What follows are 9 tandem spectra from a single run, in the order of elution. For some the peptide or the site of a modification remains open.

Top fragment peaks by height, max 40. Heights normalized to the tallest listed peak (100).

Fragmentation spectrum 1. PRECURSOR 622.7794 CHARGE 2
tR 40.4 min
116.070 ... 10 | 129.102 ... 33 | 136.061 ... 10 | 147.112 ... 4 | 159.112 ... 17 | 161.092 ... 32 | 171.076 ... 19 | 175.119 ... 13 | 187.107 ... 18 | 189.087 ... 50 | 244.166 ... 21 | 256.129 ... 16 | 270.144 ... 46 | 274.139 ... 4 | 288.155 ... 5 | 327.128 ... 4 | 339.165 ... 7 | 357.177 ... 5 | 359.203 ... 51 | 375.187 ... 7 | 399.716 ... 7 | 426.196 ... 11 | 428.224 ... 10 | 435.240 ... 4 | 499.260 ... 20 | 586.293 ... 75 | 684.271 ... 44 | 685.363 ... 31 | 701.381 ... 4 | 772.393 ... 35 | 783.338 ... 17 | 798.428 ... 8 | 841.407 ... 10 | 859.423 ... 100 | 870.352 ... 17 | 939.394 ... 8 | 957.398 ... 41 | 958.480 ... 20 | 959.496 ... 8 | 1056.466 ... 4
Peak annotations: 175.119 (y1) | 359.203 (y3) | 684.271 (y6) | 783.338 (y7) | 957.398 (y9) | 1056.466 (y10) | 189.087 (b2) | 288.155 (b3) | 375.187 (b4) | 428.224 (y4-98) | 499.260 (y5-98) | 586.293 (y6-98) | 685.363 (y7-98) | 772.393 (y8-98) | 859.423 (y9-98) | 939.394 (y9-18) | 171.076 (b2-18) | 270.144 (b3-18) | 357.177 (b4-18) | 161.092 (a2) | 159.112 (internal-SV-28) | 187.107 (internal-SV) | 256.129 (internal-SVS-18) | 274.139 (internal-SVS)
Suggested sequence: TSVSSVSAS[Phospho]PSR
Certainty: 98%

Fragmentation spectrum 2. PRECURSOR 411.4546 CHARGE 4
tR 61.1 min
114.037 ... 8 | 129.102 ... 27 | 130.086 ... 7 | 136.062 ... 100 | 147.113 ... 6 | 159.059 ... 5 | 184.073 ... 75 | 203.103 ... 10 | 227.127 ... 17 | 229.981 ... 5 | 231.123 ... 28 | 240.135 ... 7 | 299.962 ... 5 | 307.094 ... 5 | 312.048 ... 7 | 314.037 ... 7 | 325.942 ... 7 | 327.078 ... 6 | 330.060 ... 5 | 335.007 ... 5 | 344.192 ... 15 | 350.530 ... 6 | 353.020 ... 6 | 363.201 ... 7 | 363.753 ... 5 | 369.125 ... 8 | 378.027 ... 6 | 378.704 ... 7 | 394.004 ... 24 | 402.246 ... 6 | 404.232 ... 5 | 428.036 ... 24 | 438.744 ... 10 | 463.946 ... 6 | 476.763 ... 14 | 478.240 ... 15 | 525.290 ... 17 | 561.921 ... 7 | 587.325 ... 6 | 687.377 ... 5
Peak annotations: 147.113 (y1) | 687.377 (y6) | 344.192 (y6(2+)) | 129.102 (y1-18) | 130.086 (y1-17) | 378.704 (y7-98(2+)) | 476.763 (y9-98(2+)) | 525.290 (y10-98(2+)) | 478.240 (b4-18) | 203.103 (a2)
Suggested sequence: TEKHPPVS[Phospho]PGRTEK
Certainty: 90%

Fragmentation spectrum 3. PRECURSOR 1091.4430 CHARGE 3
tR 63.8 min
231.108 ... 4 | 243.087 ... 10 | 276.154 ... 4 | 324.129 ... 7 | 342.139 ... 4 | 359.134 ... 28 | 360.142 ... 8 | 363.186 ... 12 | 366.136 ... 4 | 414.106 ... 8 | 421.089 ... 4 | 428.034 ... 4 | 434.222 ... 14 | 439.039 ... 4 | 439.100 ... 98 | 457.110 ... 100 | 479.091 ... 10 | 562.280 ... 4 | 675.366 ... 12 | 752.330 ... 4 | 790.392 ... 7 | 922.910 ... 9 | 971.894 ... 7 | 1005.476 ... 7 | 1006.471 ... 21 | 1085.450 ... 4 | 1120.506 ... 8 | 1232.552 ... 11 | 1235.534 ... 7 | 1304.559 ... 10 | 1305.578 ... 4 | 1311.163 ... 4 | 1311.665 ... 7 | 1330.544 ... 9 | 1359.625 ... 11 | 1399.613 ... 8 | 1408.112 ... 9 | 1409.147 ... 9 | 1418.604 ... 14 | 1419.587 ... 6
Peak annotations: 276.154 (y2) | 363.186 (y3) | 434.222 (y4) | 562.280 (y5) | 675.366 (y6) | 790.392 (y7) | 1005.476 (y9) | 1120.506 (y10) | 1235.534 (y11) | 971.894 (y17(2+)) | 752.330 (b8) | 1330.544 (b13) | 1304.559 (y12-98) | 1418.604 (y13-98) | 922.910 (y17-98(2+)) | 1408.112 (y26-98(2+)) | 342.139 (b4-18) | 1006.471 (b11-98) | 1232.552 (b13-98)
Suggested sequence: GSSQPASHKGS[Phospho]PEPSEINS[Phospho]DDNTDLQASEK
Certainty: 80%
Competing matches: GSSQPASHKGS[Phospho]PEPS[Phospho]EINSDDNTDLQASEK (confidence 15%)
Too few site-determining ions to place the modification firmly.

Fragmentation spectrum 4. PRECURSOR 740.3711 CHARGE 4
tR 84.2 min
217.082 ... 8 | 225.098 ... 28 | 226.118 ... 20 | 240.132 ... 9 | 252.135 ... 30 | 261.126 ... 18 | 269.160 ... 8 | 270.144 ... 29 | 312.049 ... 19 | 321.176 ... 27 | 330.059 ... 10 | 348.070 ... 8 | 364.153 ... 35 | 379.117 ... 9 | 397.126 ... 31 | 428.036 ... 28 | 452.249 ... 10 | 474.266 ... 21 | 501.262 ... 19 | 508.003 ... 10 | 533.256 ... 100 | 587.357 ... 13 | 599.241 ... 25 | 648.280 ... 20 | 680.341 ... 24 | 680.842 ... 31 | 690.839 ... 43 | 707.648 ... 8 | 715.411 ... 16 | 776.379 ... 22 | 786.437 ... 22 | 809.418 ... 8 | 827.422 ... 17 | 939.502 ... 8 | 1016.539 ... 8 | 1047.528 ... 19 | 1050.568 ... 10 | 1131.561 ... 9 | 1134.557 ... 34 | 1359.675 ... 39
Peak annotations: 321.176 (y3) | 533.256 (y5) | 648.280 (y6) | 776.379 (y7) | 1047.528 (y10) | 1134.557 (y11) | 1359.675 (y13) | 680.341 (y13(2+)) | 690.839 (y25(4+)) | 270.144 (b3) | 809.418 (b22(3+)) | 252.135 (b3-18) | 452.249 (b5-98) | 226.118 (internal-PQ) | 680.842 (y13(2+) M+1)
Suggested sequence: TPALS[Phospho]PQRPLTTQQPQSGTLKDPDSSK
Certainty: 70%
Competing matches: TPALSPQRPLT[Phospho]TQQPQSGTLKDPDSSK (confidence 10%); TPALSPQRPLTT[Phospho]QQPQSGTLKDPDSSK (confidence 5%); T[Phospho]PALSPQRPLTTQQPQSGTLKDPDSSK (confidence 5%)
Too few site-determining ions to place the modification firmly.

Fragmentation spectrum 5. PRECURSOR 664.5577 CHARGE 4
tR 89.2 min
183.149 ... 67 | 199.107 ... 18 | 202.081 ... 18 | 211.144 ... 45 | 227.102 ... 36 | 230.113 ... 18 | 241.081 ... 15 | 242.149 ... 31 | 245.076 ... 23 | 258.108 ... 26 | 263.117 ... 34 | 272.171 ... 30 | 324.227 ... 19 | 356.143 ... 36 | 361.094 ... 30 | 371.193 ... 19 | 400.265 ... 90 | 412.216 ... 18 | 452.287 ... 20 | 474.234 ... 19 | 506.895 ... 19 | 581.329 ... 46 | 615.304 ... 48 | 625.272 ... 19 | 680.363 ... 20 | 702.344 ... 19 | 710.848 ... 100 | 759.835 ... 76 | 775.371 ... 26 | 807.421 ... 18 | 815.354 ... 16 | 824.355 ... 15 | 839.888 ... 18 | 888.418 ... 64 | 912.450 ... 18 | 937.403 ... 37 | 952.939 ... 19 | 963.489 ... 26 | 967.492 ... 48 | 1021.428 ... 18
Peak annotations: 400.265 (y3) | 759.835 (y12(2+)) | 506.895 (y12(3+)) | 824.355 (y13(2+)) | 937.403 (y15(2+)) | 625.272 (y15(3+)) | 202.081 (b3) | 412.216 (b5) | 710.848 (y12-98(2+)) | 775.371 (y13-98(2+)) | 815.354 (y13-18(2+)) | 839.888 (y14-98(2+)) | 888.418 (y15-98(2+)) | 952.939 (y16-98(2+)) | 183.149 (internal-PI-28) | 199.107 (internal-EP-28) | 211.144 (internal-PI) | 227.102 (internal-EP) | 230.113 (internal-QE-28) | 242.149 (internal-IQ) | 258.108 (internal-QE) | 324.227 (internal-PII) | 356.143 (internal-EPE) | 371.193 (internal-IQE) | 452.287 (internal-PIIQ) | 581.329 (internal-PIIQE)
Suggested sequence: GGSPIIQEPEEPSEHREESS[Phospho]PRK
Certainty: 80%
Competing matches: GGSPIIQEPEEPSEHREES[Phospho]SPRK (confidence 5%)
Too few site-determining ions to place the modification firmly.

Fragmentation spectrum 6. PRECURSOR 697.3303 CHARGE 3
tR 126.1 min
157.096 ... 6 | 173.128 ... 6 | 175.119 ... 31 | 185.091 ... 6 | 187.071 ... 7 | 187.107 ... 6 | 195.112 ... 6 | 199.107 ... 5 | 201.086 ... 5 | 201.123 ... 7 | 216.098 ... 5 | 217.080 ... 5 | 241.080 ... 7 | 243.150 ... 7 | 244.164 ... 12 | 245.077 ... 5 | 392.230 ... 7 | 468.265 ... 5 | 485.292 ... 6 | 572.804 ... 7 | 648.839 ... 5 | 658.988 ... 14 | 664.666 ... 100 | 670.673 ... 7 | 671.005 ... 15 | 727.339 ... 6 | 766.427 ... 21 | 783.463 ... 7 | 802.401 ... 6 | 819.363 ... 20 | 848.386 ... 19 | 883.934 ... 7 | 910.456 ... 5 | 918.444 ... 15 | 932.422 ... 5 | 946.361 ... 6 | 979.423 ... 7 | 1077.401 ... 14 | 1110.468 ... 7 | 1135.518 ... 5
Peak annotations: 175.119 (y1) | 485.292 (y4) | 243.150 (y4(2+)) | 392.230 (y8(2+)) | 572.804 (y11(2+)) | 802.401 (y16(2+)) | 883.934 (y17(2+)) | 946.361 (b8) | 1077.401 (b9) | 468.265 (y4-17) | 766.427 (y8-17) | 918.444 (y18-98(2+)) | 848.386 (b8-98) | 979.423 (b9-98) | 1110.468 (b10-98) | 664.666 (parent-98(3+)) | 157.096 (internal-VG) | 187.071 (internal-GE) | 187.107 (internal-VS)
Suggested sequence: RS[Phospho]YVSSGEMMVGGLAPGRR
Certainty: 90%
Competing matches: RSYVS[Phospho]SGEMMVGGLAPGRR (confidence 5%)
Too few site-determining ions to place the modification firmly.

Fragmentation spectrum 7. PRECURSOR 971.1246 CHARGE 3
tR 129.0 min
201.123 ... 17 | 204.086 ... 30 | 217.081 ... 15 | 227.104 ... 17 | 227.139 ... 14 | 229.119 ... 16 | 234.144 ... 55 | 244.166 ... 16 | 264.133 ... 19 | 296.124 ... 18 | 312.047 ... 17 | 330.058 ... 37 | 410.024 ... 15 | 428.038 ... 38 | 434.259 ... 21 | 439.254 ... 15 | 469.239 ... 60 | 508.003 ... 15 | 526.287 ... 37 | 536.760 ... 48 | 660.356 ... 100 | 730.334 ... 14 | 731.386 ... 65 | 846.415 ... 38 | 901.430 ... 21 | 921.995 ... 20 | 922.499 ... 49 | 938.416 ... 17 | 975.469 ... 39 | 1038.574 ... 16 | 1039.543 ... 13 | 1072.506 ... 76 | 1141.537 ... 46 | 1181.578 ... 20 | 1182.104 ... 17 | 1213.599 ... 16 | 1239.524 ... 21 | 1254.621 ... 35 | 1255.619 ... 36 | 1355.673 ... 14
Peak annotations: 234.144 (y2) | 434.259 (y4) | 660.356 (y6) | 731.386 (y7) | 846.415 (y8) | 975.469 (y9) | 1072.506 (y10) | 536.760 (y10(2+)) | 1239.524 (y11) | 201.123 (b2) | 1141.537 (y11-98) | 1355.673 (y13-98) | 901.430 (y17-98(2+)) | 469.239 (b6-18) | 1254.621 (b13-18) | 217.081 (internal-ES) | 227.104 (internal-PE) | 439.254 (internal-PVIE) | 526.287 (internal-PVIES) | 1255.619 (b13-18 M+1)
Suggested sequence: SLGTGAPVIESPYGETIS[Phospho]PEDAPESISK
Certainty: 90%

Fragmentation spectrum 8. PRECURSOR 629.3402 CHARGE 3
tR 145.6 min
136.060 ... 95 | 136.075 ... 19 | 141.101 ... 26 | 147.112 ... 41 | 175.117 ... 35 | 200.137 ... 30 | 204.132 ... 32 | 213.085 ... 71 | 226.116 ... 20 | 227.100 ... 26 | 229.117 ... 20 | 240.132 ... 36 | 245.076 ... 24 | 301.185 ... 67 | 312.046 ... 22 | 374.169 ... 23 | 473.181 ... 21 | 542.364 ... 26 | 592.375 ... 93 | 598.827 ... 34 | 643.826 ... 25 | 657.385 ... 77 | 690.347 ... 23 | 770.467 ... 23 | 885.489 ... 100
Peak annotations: 147.112 (y1) | 301.185 (y3) | 542.364 (y5) | 657.385 (y6) | 770.467 (y7) | 885.489 (y8) | 598.827 (y11(2+)) | 690.347 (b6) | 592.375 (b6-98) | 141.101 (a2) | 213.085 (internal-PD) | 229.117 (internal-DL)
Suggested sequence: APKIS[Phospho]IPDVDLDLKGPK
Certainty: 90%

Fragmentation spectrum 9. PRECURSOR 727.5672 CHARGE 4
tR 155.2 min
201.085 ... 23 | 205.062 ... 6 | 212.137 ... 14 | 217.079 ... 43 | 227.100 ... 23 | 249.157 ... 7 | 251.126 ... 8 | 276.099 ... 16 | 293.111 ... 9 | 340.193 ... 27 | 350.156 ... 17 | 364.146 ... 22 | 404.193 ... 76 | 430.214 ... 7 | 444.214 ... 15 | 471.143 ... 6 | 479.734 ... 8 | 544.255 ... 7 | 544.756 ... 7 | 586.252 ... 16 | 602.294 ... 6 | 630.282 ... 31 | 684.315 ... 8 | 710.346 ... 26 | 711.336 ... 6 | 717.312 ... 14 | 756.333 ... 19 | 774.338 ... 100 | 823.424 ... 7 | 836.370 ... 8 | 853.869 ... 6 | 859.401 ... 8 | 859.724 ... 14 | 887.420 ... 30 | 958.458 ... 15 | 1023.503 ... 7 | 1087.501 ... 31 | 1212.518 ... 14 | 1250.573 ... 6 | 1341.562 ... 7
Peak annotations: 404.193 (b4) | 251.126 (b5(2+)) | 630.282 (b6) | 717.312 (b7) | 774.338 (b8) | 887.420 (b9) | 444.214 (b9(2+)) | 958.458 (b10) | 479.734 (b10(2+)) | 1087.501 (b11) | 544.255 (b11(2+)) | 1250.573 (b12) | 217.079 (y2-18) | 212.137 (b2-64) | 340.193 (b4-64) | 350.156 (b7-18(2+)) | 756.333 (b8-18) | 823.424 (b9-64) | 1023.503 (b11-64) | 602.294 (a6) | 201.085 (internal-AE) | 205.062 (internal-M[Oxidation]G) | 227.100 (internal-PE) | 276.099 (internal-M[Oxidation]GA) | 293.111 (internal-EY) | 364.146 (internal-AEY) | 544.756 (b11(2+) M+1)
Suggested sequence: KM[Oxidation]GAPESGLAEYLFDKHTLGDS[Phospho]DNES
Certainty: 45%
Competing matches: KM[Oxidation]GAPESGLAEYLFDKHT[Phospho]LGDSDNES (confidence 25%); KM[Oxidation]GAPESGLAEYLFDKHTLGDSDNES[Phospho] (confidence 20%)
Too few site-determining ions to place the modification firmly.

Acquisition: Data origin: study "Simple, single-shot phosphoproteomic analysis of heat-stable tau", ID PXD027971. Species in the dataset: Macaca mulatta and Rattus norvegicus. Sample conditions: material: dorsolateral prefrontal cortex; time: 28.6 years of age; age group: aged; extract: heat-stable fraction, TiO2 phosphopeptide enrichment. enzyme=trypsin. The spectra were recorded on Q Exactive.